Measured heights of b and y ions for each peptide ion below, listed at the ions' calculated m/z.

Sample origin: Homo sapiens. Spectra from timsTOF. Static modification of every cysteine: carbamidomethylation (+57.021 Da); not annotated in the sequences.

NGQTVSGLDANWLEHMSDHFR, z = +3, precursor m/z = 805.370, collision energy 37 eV
(300.130 59) b3
(401.178 73) b4
(459.246 57) y3
(465.206 32) y7^2
(500.246 58) b5
(529.727 77) y8^2
(586.269 89) y9^2
(587.278 32) b6
(644.300 39) b7
(661.305 72) y5
(736.330 75) y11^2
(771.849 59) y12^2
(792.346 49) y6
(829.362 49) y13^2
(877.402 35) b16^2
(885.904 91) y14^2
(914.415 100) y15^2
(929.405 59) y7
(957.931 91) y16^2
(1007.465 50) y17^2
(1057.491 45) b11
(1057.989 77) y18^2
(1058.447 76) y8
(1120.495 52) b20^2
(1171.531 44) y9
(1357.611 68) y10

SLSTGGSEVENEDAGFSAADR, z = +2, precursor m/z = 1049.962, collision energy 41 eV
(290.146 81) y2
(361.183 48) y3
(432.220 44) y4
(446.225 59) b5
(503.246 60) b6
(519.252 55) y5
(590.278 84) b7
(666.321 52) y6
(719.321 59) b8
(723.342 91) y7
(794.379 56) y8
(818.389 81) b9
(909.406 35) y9
(1038.449 85) y10
(1152.492 29) y11
(1281.534 100) y12
(1376.581 28) b14
(1509.645 54) y14

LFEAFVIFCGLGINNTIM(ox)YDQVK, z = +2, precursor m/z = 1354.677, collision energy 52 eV
(1127.540 29) y9
(1127.559 13) b9
(1241.583 9) y10
(1354.667 66) y11
(1354.686 100) b12

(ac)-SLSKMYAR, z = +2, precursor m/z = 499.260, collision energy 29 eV
(243.134 28) b2
(330.166 25) b3
(540.260 24) y4
(668.355 65) y5
(755.387 100) y6
(823.402 31) b7
(868.471 29) y7

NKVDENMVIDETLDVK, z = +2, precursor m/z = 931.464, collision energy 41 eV
(246.181 74) y2
(342.214 33) b3
(457.241 34) b4
(575.340 41) y5
(586.283 43) b5
(700.326 28) b6
(704.383 100) y6
(819.409 62) y7
(831.367 35) b7
(930.435 88) b8
(932.494 20) y8
(1162.602 43) y10
(1276.645 39) y11
(1619.783 32) y14

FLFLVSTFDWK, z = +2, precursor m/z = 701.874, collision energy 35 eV
(261.160 47) b2
(333.192 16) y2
(408.228 28) b3
(448.219 24) y3
(521.312 26) b4
(595.287 12) y4
(620.381 17) b5
(696.335 17) y5
(707.413 10) b6
(783.367 100) y6
(882.436 23) y7
(995.520 10) y8
(1142.588 38) y9
(1255.672 24) y10

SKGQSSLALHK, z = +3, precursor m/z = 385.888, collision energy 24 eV
(273.156 42) b3
(284.172 26) y2
(397.256 100) y3
(401.214 37) b4
(442.253 19) y8^2
(468.293 52) y4
(488.246 15) b5
(534.812 42) y10^2
(575.278 28) b6
(581.377 52) y5
(668.409 28) y6
(688.362 49) b7
(755.441 30) y7

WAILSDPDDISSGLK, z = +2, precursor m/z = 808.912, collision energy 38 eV
(317.218 77) y3
(571.324 100) b5
(719.393 40) y7
(931.473 49) y9
(1046.500 62) y10
(1126.542 67) b10
(1357.627 66) b13

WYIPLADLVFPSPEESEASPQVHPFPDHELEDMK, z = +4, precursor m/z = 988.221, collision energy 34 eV
(350.150 69) b2
(463.234 25) b3
(859.435 36) b7
(972.519 21) b8
(988.962 100) y17^2
(1071.587 48) b9
(1161.521 44) y20^2
(1218.656 24) b10
(1274.568 64) y22^2
(1366.611 46) y24^2

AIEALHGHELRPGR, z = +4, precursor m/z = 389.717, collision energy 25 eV
(299.693 38) y5^2
(329.193 29) y3
(364.214 44) y6^2
(432.744 25) y7^2
(461.254 41) y8^2
(529.784 100) y9^2
(586.326 42) y10^2
(621.844 26) y11^2
(635.351 12) b6
(727.421 12) y6
(864.480 36) y7
(921.501 9) y8

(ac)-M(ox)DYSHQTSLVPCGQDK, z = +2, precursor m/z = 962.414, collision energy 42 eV
(305.080 100) b2
(390.198 92) y3
(704.303 47) y6
(916.456 68) y8
(1003.488 66) y9
(1008.373 96) b8
(1121.457 94) b9
(1220.525 68) b10
(1232.594 43) y11

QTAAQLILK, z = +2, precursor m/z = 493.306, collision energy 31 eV
(230.114 7) b2
(260.197 52) y2
(301.151 2) b3
(372.188 16) b4
(373.281 42) y3
(486.365 76) y4
(500.246 4) b5
(613.330 18) b6
(614.424 38) y5
(685.461 100) y6
(726.414 7) b7
(756.498 67) y7
(839.499 13) b8
(857.545 41) y8

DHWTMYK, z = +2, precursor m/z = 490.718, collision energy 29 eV
(253.093 66) b2
(310.176 37) y2
(439.172 36) b3
(441.217 52) y3
(540.220 100) b4
(542.264 55) y4
(671.261 54) b5
(728.344 27) y5
(834.324 29) b6
(865.403 37) y6

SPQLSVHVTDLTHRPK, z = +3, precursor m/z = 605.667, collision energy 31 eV
(319.690 100) y5^2
(375.201 60) b7^2
(426.235 34) b4
(433.746 79) y7^2
(475.259 40) b9^2
(537.326 57) y4
(602.333 49) y10^2
(638.373 39) y5
(651.867 56) y11^2
(695.383 99) y12^2
(749.394 34) b7
(751.457 67) y6
(751.926 25) y13^2
(815.955 83) y14^2
(864.481 24) y15^2
(866.484 21) y7
(967.532 30) y8
(1066.600 36) y9